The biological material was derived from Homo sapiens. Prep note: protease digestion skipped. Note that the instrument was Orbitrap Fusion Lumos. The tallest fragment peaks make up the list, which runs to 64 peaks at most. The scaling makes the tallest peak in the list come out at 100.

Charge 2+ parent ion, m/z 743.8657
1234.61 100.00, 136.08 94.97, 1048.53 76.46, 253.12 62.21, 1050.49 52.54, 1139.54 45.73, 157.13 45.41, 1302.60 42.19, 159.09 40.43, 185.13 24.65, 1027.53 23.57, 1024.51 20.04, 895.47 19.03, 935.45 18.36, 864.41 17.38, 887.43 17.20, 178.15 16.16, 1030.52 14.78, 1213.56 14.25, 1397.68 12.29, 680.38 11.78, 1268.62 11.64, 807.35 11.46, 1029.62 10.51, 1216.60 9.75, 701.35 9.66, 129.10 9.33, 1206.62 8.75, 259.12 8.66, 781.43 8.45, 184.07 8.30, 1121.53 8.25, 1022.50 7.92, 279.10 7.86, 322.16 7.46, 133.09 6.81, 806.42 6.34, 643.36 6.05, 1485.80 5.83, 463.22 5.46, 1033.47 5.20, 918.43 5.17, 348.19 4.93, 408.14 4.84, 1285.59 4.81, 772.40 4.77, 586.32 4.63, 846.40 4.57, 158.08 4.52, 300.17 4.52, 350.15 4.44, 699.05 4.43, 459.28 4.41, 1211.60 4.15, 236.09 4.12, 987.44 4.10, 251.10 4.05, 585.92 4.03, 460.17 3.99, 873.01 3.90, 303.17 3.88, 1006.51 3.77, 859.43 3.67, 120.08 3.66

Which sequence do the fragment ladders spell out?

The precursor's neutral mass is 1485.717 Da, given m/z 743.8657 and charge 2+.

From a start of water plus a proton (19.018), the y ions read from the C-terminal end:
y2 253.12: +234.10 = a mass that would fit A + Y, or F + S, or H + P
y? 680.38: +427.26 = an unread stretch
y? 781.43: +101.05 = T
y? 895.47: +114.04 = N
y? 1024.51: +129.04 = E
y? 1139.54: +115.03 = D
y? 1302.60: +163.06 = Y
End of the y ladder to MH+: 184.12 = a mass that would fit A + L/I

b series | from N-terminus | start H+ (1.007):
b2 185.13: +184.12 = a mass that would fit A + L/I
b3 348.19: +163.06 = Y
b4 463.22: +115.03 = D
b? 807.35: +344.13 = an unread stretch
b? 935.45: +128.10 = K
b? 1048.53: +113.08 = L/I
b? 1234.61: +186.08 = W
b? 1397.68: +163.07 = Y
What remains between the final b ion and the whole peptide (MH+, less water)? 71.03 = A

These steps get as far as [184.12]YDENTKLWYA, leaving the gaps open. L is written for L/I.

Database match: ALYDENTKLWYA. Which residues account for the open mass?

AL accounts for the 184.12 gap (calc. 184.121).
Whole peptide: calculated 1485.714 Da, measured 1485.717.

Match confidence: firm
Peak labels: imm. Y at 136.08, a2 at 157.13, imm. W at 159.09, b2 at 185.13, int(YD-CO) at 251.10, y2 at 253.12, int(YD) at 279.10, int(LW) at 300.17, int(WY-CO) at 322.16, b3 at 348.19, int(WY) at 350.15, int(YDE) at 408.14, int(DENT) at 460.17, b4 at 463.22, y5 at 680.38, y6 at 781.43, b7 at 807.35, y7 at 895.47, b8-NH3 at 918.43, b8 at 935.45, y8-H2O at 1006.51, y8 at 1024.51, b9-H2O at 1030.52, b9 at 1048.53, y9-H2O at 1121.53, y9 at 1139.54, a10 at 1206.62, b10-H2O at 1216.60, b10 at 1234.61, y10-NH3 at 1285.59, y10 at 1302.60, b11 at 1397.68